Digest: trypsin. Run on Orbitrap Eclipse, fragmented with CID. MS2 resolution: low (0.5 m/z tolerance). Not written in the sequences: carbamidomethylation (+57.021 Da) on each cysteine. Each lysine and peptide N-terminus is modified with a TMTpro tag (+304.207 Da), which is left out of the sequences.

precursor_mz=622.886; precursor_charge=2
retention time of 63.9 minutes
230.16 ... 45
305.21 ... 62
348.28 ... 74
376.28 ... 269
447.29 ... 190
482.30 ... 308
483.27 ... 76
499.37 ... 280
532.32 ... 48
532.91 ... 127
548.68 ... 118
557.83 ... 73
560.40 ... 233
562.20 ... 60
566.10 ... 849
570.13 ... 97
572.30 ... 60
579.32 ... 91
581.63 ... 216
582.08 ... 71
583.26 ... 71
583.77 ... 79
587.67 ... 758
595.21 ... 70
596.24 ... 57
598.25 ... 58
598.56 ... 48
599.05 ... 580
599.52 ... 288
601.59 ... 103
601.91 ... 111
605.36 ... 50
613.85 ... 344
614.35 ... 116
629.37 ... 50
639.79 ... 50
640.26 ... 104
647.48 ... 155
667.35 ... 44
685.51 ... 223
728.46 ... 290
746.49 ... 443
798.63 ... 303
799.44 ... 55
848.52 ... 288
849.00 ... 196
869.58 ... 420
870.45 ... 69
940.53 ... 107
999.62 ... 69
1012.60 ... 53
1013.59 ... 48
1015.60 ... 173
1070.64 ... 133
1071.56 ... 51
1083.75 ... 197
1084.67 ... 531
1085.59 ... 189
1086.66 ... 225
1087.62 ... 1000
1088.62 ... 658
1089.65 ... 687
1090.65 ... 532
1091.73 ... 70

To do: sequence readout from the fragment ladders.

For the precursor at m/z 622.886 in charge state 2+, the neutral mass is 1243.757 Da.

y series read C-terminus first; origin at water plus a proton (19.018):
y ion 499.37: +480.35 = residues not identified by this step
y ion 598.56: +99.19 = V
y ion 685.51: +86.95 = S
y ion 798.63: +113.12 = L/I
y ion 869.58: +70.95 = A
Whole peptide (MH+) minus the last y ion: 375.18 = A with the terminal +304.21

b-ion series, N-terminus onward, starting at 1.007 (a proton):
b1 376.28: +375.27 = A with the terminal +304.21
b2 447.29: +71.01 = A
b3 560.40: +113.11 = L/I
b4 647.48: +87.08 = S
b5 746.49: +99.01 = V
b ion 999.62: +253.13 = a gap that may be P + R (this step gives no order)
b ion 1070.64: +71.02 = A
From the last b ion to the whole peptide (MH+, less water): 156.11 = R

What the steps support is AALSV[253.13 Da]AR; they leave the rest open. Any L could be I.

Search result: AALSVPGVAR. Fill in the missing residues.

253.13 Da is PGV, whose residues add up to 253.143.
Peptide mass: 1243.757 Da (calculated).

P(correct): 99%
Marked peaks: 746.49: b5; 869.58: y9; 613.85: parent-H2O^2; 482.30: y5-NH3; 798.63: y8; 728.46: b5-H2O; 499.37: y5; 376.28: b1; 560.40: b3; 685.51: y7; 447.29: b2; 647.48: b4; 1070.64: b9; 483.27: y5-NH3 13C; 348.28: a1; 999.62: b8; 870.45: y9 13C; 799.44: y8 13C; 1071.56: b9 13C; 629.37: b4-H2O; 532.32: a3; 598.56: y6; 667.35: y7-H2O